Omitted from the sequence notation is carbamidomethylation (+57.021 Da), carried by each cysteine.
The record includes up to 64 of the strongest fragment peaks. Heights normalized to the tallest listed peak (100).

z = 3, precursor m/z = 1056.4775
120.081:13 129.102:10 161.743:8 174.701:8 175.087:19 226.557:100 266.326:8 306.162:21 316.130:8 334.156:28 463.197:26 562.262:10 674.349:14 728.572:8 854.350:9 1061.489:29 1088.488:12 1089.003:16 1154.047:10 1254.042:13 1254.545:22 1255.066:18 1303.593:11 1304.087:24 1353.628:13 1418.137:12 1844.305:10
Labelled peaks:
immonium F 120.08
a2+ 306.16
b2+ 334.16
b3+ 463.20
b4+ 562.26
y5+ 674.35
y9+ 1061.49
y19++ 1088.49
y22++ 1254.04
y22++ 13C 1254.55
y23++ 1303.59
y23++ 13C 1304.09
Shortlist: {"FWEVVSDEHGIDTDGQYKGTNDEQLER": "probable, 90%"}
Modified residues: none
Calculated monoisotopic mass: 3166.4116 Da
Precursor mass error: -0.3 ppm
Share of listed intensity explained: 47%
Backbone bonds with an ion: 7 of 26
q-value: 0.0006
Protein match: Tubulin beta chain (FOMPIDRAFT_1025416, S8DUQ8)
Residues the ladder does not order: F1-W2, S6-E8, H9-K18, G19-D22, E23-R27

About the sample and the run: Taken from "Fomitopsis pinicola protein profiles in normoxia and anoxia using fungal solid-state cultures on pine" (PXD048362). organism=Fomitopsis pinicola. The digesting enzyme was trypsin. Measured on Orbitrap Exploris 480.